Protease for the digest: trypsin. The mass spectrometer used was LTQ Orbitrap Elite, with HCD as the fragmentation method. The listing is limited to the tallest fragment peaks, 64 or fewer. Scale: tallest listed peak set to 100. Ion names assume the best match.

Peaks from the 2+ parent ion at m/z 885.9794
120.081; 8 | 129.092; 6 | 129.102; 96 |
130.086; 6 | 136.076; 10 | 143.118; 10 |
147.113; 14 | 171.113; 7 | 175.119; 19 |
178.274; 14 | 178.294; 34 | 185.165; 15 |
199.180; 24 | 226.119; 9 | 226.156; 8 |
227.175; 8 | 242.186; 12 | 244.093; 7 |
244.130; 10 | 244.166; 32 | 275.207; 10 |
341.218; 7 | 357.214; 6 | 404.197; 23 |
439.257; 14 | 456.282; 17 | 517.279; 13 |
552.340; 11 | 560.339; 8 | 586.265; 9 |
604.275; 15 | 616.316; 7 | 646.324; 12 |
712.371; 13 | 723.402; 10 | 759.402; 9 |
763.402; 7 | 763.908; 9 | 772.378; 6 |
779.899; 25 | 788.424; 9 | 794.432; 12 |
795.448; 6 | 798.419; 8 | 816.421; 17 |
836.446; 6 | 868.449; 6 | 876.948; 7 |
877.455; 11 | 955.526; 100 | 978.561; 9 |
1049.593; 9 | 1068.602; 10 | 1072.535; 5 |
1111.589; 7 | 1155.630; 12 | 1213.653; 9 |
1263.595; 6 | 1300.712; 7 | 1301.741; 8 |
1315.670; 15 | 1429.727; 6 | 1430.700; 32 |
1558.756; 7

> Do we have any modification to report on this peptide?
Yes, it bears carbamidomethylation on C5 and carbamidomethylation on C13.

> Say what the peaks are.
y1 147.11, y2 244.17, y3 404.20, y4 517.28, y5 646.32, y6 759.40, y8 955.53, y9 1068.60, y10 1155.63, y11 1315.67, y12 1430.70, y13++ 779.90, y14++ 836.45, b4 456.28, b5 616.32, b7 816.42, y1-H2O 129.10, y1-NH3 130.09, y2-H2O 226.16, b4-NH3 439.26, b7-H2O 798.42, a2 185.17, precursor-NH3++ 877.46, LK internal 242.19, KD internal 244.13, LKD internal 357.21, PVIEL internal 552.34, PVIELC[Carbamidomethyl] internal 712.37

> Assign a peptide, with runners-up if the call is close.
VLKDC[Carbamidomethyl]SIPVIELC[Carbamidomethyl]PK
Reliability: confident, 99%

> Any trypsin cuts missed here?
Cleavage was missed after K3, for a total of 1.

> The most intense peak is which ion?
The peak at m/z 955.526 is assigned to y8, which represents the last 8 residues (PVIELCPK), charge 1+.